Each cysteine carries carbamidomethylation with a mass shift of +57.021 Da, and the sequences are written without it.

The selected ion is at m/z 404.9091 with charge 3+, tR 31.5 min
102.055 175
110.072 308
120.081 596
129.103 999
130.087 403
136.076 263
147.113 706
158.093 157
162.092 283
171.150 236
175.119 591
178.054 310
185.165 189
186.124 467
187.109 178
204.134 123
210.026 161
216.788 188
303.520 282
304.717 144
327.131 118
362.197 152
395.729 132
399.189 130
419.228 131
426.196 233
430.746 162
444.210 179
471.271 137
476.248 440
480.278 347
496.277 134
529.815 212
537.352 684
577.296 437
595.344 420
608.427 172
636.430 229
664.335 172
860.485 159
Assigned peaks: 147.113: y1 +K | 204.134: y2 +G | 419.228: y4 +TN | 476.248: y5 +G | 577.296: y6 +T | 537.352: b5 | 129.103: y1-18 | 130.087: y1-17 | 186.124: y2-18 | 187.109: y2-17 | 175.119: b3-18^2
Rank 1: LRPIGVTGTNGK (very high, 99%)
Modified residues: none
Precursor error: +5.6 ppm
Matched intensity: 45%
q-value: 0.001
Measured neutral mass: 1211.705 Da
Order taken from the database: L1-G5, T9-N10

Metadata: Organism of origin: Cohnella sp. Recorded for this sample: strain: 56 VKM B-36720; genome: JAZDQE000000000; material: culture supernatant (secretome); extract: in-gel tryptic digest. The peptides come from proteins digested with trypsin. MS instrument: Q Exactive HF | fragmentation: HCD.